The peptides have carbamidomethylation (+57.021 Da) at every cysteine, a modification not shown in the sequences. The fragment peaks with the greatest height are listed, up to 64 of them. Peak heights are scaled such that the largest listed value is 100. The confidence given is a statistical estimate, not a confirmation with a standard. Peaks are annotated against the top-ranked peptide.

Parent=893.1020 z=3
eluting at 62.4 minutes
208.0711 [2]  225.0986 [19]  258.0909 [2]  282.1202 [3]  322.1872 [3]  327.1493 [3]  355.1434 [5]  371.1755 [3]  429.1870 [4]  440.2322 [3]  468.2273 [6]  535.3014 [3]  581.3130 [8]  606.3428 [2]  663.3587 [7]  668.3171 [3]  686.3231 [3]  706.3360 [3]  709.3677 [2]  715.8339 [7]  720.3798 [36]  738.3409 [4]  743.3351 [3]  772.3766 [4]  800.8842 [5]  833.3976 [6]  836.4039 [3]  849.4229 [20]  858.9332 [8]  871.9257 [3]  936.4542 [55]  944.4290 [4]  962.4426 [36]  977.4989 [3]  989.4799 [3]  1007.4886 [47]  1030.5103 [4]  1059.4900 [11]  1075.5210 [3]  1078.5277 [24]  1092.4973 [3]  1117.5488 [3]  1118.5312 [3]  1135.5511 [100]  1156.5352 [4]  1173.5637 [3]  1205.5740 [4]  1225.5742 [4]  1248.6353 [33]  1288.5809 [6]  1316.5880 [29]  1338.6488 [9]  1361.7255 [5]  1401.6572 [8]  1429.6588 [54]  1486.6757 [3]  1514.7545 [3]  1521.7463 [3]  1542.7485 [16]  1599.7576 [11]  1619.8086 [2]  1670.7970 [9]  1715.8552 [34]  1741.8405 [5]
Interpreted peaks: y2 +FR = 322.19, y4 +NV = 535.30, y5 +A = 606.34, y6 +G = 663.36, y7 +G = 720.38, y8 +E = 849.42, y9 +S = 936.45, y10 +A = 1007.49, y11 +A = 1078.53, y12 +G = 1135.55, y13 +I = 1248.64, y14 +L = 1361.73, y15 +C = 1521.75, y17 +PP = 1715.86, b2 +SH = 225.10, b3 +G = 282.12, b4 +F = 429.19, b6 +KE = 686.32, b7 +F = 833.40, b8 +E = 962.44, b9 +P = 1059.49, b10 +P = 1156.54, b11 +C = 1316.59, b12 +L = 1429.66, b13 +I = 1542.75, b14 +G = 1599.76, b15 +A = 1670.80, b16 +A = 1741.84, y10-H2O = 989.48, y12-H2O = 1117.55, y12-NH3 = 1118.53, b6-H2O = 668.32, b8-H2O = 944.43, b12-H2O 2+ = 706.34, a11 = 1288.58, a12 = 1401.66, a13 = 1514.75, int. PC = 258.09, int. PPC = 355.14, int. PCL = 371.18, int. PPCL = 468.23, int. PPCLI = 581.31
Proposed peptide: SHGFKEFEPPCLIGAASEGGANVFR
Reliability: 99%
Modified residues: only the fixed ones
Elemental formula: C119H177N33O36S
Monoisotopic mass: 2676.2755 Da
Error: +3.2 ppm
Species: Sordaria macrospora

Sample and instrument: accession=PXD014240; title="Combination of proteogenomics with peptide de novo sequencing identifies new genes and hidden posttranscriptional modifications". Taxonomy: Sordaria macrospora. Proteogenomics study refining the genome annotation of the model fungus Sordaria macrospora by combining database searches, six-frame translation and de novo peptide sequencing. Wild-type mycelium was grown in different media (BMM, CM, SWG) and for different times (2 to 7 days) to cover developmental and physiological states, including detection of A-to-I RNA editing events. Peptides were produced with trypsin as the protease.